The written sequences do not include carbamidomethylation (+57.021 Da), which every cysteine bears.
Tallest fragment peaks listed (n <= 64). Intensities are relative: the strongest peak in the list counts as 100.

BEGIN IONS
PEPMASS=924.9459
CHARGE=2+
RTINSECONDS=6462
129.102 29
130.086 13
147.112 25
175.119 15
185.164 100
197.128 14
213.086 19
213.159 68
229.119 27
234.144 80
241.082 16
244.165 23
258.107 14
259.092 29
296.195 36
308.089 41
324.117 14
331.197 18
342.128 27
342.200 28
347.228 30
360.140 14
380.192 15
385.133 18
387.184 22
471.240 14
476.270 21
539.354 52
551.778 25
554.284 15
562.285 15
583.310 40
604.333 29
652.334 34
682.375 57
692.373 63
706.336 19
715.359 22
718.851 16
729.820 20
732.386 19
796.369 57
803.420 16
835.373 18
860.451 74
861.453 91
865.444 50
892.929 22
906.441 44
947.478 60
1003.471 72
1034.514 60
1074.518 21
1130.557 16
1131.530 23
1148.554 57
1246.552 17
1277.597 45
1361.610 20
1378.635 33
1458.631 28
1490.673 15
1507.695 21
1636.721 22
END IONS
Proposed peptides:
- LVEETENSSGAQQEISK (very high)
Modifications: none | Formula: C75H125N21O33 | Calculated mass: 1847.8749 Da | Precursor error: +1.3 ppm | Share of listed intensity explained: 52% | Bond coverage: 15 of 16 | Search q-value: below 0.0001 | From protein: Nuclear speckle splicing regulatory protein 1 (nsrp1, Q568R1) | Taxon: Danio rerio | Neutral mass: 1847.877 Da | Residues the ladder does not order: L1-V2
Annotation: 129.102 = y1-H2O, 130.086 = y1-NH3, 147.112 = y1, 185.164 = a2, 213.159 = b2, 229.119 = int. VE, 234.144 = y2, 241.082 = int. EE-H2O, 258.107 = int. QE, 259.092 = int. EE, 342.128 = int. EET-H2O, 342.200 = b3, 347.228 = y3, 360.140 = int. EET, 471.240 = b4, 476.270 = y4, 554.284 = b5-H2O, 604.333 = y5, 715.359 = y6-NH3, 732.386 = y6, 803.420 = y7, 860.451 = y8, 947.478 = y9, 1034.514 = y10, 1130.557 = y11-H2O, 1131.530 = y11-NH3, 1148.554 = y11, 1277.597 = y12, 1361.610 = y13-NH3, 1378.635 = y13, 1490.673 = y14-NH3, 1507.695 = y14, 1636.721 = y15

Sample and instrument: The sample material stems from Danio rerio. The digesting enzyme was trypsin. Measured on Q Exactive.